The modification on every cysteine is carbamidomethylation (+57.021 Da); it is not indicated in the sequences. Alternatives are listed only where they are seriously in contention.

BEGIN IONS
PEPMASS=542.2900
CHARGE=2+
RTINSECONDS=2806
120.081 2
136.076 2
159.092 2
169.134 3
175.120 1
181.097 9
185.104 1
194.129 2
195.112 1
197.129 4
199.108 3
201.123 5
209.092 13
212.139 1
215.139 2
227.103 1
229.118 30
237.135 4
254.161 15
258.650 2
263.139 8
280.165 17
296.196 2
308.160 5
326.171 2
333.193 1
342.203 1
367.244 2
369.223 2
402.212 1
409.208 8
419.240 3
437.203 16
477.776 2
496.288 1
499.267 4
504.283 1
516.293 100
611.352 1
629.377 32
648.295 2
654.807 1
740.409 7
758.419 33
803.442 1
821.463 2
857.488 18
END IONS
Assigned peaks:
- y(2), 263.139
- y(3), 419.240
- y(4), 516.293
- y(4)(2+), 258.650
- y(5), 629.377
- y(6), 758.419
- y(7), 857.488
- y(8)(2+), 477.776
- b(2), 227.103
- b(3), 326.171
- y(3)-NH3, 402.212
- y(4)-NH3, 499.267
- y(6)-H2O, 740.409
- b(2)-H2O, 209.092
- b(3)-H2O, 308.160
- b(4)-H2O, 437.203
- b(7)-H2O, 803.442
- a(2), 199.108
- int(PV-CO), 169.134
- int(PV), 197.129
- int(VE-CO), 201.123
- int(VE), 229.118
- int(PR), 254.161
- int(VEI), 342.203
- int(IPR), 367.244
- int(EIPR), 496.288
- F immonium, 120.081
Likeliest peptide: EPVEIPRPF
Chance of being right: 0.90
Modifications: none | Molecular formula: C51H78N12O14 | Calculated mass: 1082.5760 Da | Precursor mass error: -9.8 ppm | Residues the ladder does not order: P8-F9

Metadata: The sample under study is from Homo sapiens. The peptide ions were fragmented by HCD.